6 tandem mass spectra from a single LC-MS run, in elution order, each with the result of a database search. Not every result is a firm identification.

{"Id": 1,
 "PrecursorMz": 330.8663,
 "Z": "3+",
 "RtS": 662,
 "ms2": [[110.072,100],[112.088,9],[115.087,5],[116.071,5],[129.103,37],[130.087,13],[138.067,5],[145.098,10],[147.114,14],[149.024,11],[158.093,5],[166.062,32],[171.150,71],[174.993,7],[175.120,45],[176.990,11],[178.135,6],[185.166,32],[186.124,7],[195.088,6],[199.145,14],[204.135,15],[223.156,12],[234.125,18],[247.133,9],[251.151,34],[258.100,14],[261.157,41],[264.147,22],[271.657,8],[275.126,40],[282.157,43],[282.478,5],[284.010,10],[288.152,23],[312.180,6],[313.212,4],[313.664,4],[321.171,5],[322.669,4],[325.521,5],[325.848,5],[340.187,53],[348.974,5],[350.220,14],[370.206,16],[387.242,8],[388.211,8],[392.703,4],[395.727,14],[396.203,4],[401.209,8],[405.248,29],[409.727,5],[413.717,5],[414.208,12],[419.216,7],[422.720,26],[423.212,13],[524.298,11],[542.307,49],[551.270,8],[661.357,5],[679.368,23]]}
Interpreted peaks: y1 at 147.114, y2 at 204.135, y3 at 261.157, y5 at 542.307, y5^2 at 271.657, y6 at 679.368, y6^2 at 340.187, b2 at 199.145, y1-H2O at 129.103, y1-NH3 at 130.087, y2-H2O at 186.124, a2 at 171.150, internal VIH at 350.220, internal H(ox)KGG at 396.203, internal HH(ox)K at 419.216, immonium H at 110.072
Proposed sequence: VVIHH(ox)KGGK
Assignment confidence: tentative
Neutral mass: 989.577 Da

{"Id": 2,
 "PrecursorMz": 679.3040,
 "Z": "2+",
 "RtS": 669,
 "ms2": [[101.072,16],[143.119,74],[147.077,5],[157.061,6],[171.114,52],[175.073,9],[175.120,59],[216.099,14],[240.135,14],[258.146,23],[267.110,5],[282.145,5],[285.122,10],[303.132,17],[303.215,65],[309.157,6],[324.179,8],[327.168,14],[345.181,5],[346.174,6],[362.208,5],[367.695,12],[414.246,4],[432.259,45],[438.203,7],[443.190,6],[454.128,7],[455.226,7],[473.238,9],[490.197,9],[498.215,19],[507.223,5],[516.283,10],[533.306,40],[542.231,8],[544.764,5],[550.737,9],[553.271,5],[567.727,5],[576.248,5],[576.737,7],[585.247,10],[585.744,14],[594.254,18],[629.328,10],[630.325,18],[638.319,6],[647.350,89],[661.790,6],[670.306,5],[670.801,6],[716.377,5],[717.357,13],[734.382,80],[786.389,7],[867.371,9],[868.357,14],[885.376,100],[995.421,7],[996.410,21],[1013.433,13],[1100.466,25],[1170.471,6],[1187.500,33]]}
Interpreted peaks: y1 at 175.120, y2 at 303.215, y3 at 432.259, y4 at 533.306, y5 at 647.350, y6 at 734.382, y6^2 at 367.695, y7 at 885.376, y7^2 at 443.190, y8 at 1013.433, y8^2 at 507.223, y9 at 1100.466, y9^2 at 550.737, y10 at 1187.500, y10^2 at 594.254, b2 at 171.114, b3 at 258.146, b4 at 345.181, b5 at 473.238, y3-H2O at 414.246, y4-NH3 at 516.283, y5-NH3 at 630.325, y6-H2O at 716.377, y6-NH3 at 717.357, y7-H2O at 867.371, y7-NH3 at 868.357, y8-H2O at 995.421, y8-NH3 at 996.410, y8-H2O^2 at 498.215, y10-NH3 at 1170.471, y10-H2O^2 at 585.247, y10-NH3^2 at 585.744, b3-H2O at 240.135, b4-H2O at 327.168, b5-H2O at 455.226, a2 at 143.119, parent-H2O^2 at 670.306, internal SS-CO at 147.077, internal SS-H2O at 157.061, internal SS at 175.073, internal SQ at 216.099, internal SSQ-H2O at 285.122, internal SSQ at 303.132, internal SSQC(triox) at 454.128, immonium Q at 101.072
Proposed sequence: GLSSQC(triox)SNTEKR
Assignment confidence: good
Mods: trioxidation on C6
Error: -0.4 ppm
Species: Homo sapiens
Neutral mass: 1356.593 Da

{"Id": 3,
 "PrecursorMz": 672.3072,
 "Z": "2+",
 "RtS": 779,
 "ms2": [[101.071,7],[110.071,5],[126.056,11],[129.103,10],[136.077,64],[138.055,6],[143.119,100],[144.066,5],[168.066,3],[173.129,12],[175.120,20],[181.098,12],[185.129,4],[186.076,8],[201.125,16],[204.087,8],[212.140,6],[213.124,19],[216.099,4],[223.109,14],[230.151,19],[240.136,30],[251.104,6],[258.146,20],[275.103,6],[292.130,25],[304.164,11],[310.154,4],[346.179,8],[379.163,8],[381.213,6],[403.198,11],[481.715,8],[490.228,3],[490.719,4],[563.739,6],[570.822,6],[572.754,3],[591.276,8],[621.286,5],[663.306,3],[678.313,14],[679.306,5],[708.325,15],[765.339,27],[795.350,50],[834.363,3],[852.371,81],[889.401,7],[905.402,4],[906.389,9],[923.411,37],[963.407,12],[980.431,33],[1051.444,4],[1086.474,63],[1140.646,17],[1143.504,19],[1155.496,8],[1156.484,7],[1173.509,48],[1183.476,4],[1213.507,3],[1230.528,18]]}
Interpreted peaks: y1 at 175.120, y2 at 304.164, y3 at 490.228, y4 at 591.276, y5 at 678.313, y6 at 765.339, y7 at 852.371, y8 at 980.431, y8^2 at 490.719, y9 at 1143.504, y10 at 1230.528, b2 at 201.125, y7-H2O at 834.363, y8-NH3 at 963.407, y8-H2O^2 at 481.715, y9-NH3^2 at 563.739, y10-NH3 at 1213.507, b3-H2O at 346.179, a2 at 173.129, parent-H2O^2 at 663.306, internal SYQ at 379.163, immonium Q at 101.071, immonium Y at 136.077
Proposed sequence: ISYQSSSTE(cam)ER
Assignment confidence: fair
Neutral mass: 1342.600 Da

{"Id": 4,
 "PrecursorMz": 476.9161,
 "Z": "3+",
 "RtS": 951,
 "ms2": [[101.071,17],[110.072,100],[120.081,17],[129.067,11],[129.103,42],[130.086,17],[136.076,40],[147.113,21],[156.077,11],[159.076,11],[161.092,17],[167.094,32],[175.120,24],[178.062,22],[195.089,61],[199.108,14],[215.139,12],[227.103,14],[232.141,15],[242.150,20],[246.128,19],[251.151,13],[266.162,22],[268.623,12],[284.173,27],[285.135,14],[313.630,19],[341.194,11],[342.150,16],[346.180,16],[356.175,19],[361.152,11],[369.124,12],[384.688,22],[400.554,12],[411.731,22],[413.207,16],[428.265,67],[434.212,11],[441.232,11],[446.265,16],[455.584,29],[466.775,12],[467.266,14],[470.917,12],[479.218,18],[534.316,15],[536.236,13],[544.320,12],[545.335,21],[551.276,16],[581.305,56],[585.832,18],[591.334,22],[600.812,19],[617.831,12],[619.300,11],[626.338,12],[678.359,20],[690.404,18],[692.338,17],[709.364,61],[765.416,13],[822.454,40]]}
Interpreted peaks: y1 at 147.113, y2 at 284.173, y4 at 591.334, y5 at 690.404, y9^2 at 617.831, b2 at 195.089, b3 at 342.150, b4 at 479.218, b5^2 at 313.630, y1-H2O at 129.103, y1-NH3 at 130.086, y2-H2O at 266.162, y9-CH4SO^2 at 585.832, a2 at 167.094, parent-CH4SO^3 at 455.584, parent-H2O^3 at 470.917, immonium H at 110.072, immonium F at 120.081
Proposed sequence: GHFHM(ox)IVIH(cam)HK
Assignment confidence: tentative
Also possible: GHFHM(ox)IVIHH(cam)K (speculative)
Neutral mass: 1427.726 Da

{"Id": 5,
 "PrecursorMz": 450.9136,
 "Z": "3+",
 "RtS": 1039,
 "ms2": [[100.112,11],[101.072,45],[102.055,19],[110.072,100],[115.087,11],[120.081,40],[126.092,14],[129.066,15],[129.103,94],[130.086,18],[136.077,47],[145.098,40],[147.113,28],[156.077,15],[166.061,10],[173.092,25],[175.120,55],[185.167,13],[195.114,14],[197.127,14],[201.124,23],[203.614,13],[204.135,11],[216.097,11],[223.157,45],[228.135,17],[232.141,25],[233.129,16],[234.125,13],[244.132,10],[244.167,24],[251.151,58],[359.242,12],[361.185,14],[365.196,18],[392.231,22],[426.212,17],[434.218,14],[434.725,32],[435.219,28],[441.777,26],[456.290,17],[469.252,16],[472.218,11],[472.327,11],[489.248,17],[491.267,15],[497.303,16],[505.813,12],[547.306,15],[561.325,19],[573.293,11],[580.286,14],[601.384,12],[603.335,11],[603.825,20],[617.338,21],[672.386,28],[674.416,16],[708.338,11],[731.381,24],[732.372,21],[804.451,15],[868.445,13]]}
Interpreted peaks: y1 at 175.120, y2 at 232.141, y3 at 361.185, y4 at 489.248, y5 at 617.338, y6 at 731.381, y7 at 868.445, y7^2 at 434.725, y8^2 at 491.267, y4-NH3 at 472.218, y7-NH3^2 at 426.212, b5-NH3 at 603.335, a1 at 101.072, internal LHN at 365.196, immonium E at 102.055, immonium H at 110.072
Proposed sequence: QQLLHNKQEGR
Assignment confidence: firm
Mods: none
Error: +1.9 ppm
Species: Homo sapiens
Neutral mass: 1349.719 Da

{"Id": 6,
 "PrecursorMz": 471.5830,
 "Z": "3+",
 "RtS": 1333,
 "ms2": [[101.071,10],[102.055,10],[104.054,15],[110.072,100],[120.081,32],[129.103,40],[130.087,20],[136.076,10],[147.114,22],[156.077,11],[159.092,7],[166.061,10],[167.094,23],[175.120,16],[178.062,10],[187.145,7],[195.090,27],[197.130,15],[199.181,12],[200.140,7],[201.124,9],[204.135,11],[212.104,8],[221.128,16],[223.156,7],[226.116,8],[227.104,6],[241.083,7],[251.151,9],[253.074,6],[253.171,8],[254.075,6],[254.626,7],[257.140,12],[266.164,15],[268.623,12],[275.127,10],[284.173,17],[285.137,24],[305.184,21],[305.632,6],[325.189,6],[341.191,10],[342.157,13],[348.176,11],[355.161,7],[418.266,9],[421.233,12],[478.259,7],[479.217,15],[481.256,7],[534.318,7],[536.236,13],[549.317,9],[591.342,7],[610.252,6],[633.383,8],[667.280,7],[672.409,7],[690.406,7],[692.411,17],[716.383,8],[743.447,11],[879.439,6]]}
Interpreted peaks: y1 at 147.114, y2 at 284.173, y3 at 421.233, y4 at 534.318, y5 at 633.383, b2 at 195.090, b3 at 342.157, b4 at 536.236, b4^2 at 268.623, b5 at 667.280, b7 at 879.439, y1-H2O at 129.103, y1-NH3 at 130.087, y2-H2O at 266.164, a2 at 167.094, internal HFH(cam) at 479.217, immonium M at 104.054, immonium H at 110.072, immonium F at 120.081
Proposed sequence: GHFH(cam)MIVIHHK
Assignment confidence: fair
Neutral mass: 1411.727 Da

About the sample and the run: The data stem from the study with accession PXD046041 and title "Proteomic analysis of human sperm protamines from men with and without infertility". Species: Homo sapiens. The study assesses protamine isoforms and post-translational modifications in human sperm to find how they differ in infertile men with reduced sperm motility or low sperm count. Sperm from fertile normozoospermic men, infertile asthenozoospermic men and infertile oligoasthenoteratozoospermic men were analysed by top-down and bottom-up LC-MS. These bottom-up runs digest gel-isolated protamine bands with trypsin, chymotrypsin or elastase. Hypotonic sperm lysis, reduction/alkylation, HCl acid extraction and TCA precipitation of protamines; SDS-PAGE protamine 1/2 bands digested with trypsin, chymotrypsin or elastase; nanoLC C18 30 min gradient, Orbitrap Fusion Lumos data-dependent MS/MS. The sample: material: sperm; extract: acid-extracted protamines, gel bands of protamine 1 and 2. The proteins underwent trypsin digestion. Instrument | Orbitrap Fusion Lumos.